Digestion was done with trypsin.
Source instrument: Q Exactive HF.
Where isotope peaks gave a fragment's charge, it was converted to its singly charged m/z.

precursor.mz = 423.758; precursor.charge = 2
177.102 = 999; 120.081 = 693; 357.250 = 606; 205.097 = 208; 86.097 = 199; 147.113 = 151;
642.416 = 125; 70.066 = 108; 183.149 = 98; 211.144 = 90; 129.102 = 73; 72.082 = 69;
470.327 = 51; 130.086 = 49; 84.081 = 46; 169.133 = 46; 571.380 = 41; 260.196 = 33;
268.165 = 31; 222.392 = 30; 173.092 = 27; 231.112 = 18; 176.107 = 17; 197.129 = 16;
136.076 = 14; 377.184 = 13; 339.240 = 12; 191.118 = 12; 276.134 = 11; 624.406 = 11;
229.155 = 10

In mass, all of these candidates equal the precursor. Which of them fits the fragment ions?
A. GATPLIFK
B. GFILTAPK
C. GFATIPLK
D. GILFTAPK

C
b and y ions matched in the spectrum: 1 for A, 3 for B, 8 for C and 1 for D.

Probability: 0.99
Fragment annotation: 147.11 -> y1, 260.20 -> y2, 357.25 -> y3, 571.38 -> y5, 642.42 -> y6, 205.10 -> b2, 276.13 -> b3, 377.18 -> b4, 129.10 -> y1-H2O, 130.09 -> y1-NH3, 339.24 -> y3-H2O, 624.41 -> y6-H2O, 177.10 -> a2, 173.09 -> internal-AT, 183.15 -> internal-IP-CO, 211.14 -> internal-IP, 70.07 -> immonium P, 84.08 -> immonium K-NH3, 86.10 -> immonium L/I, 120.08 -> immonium F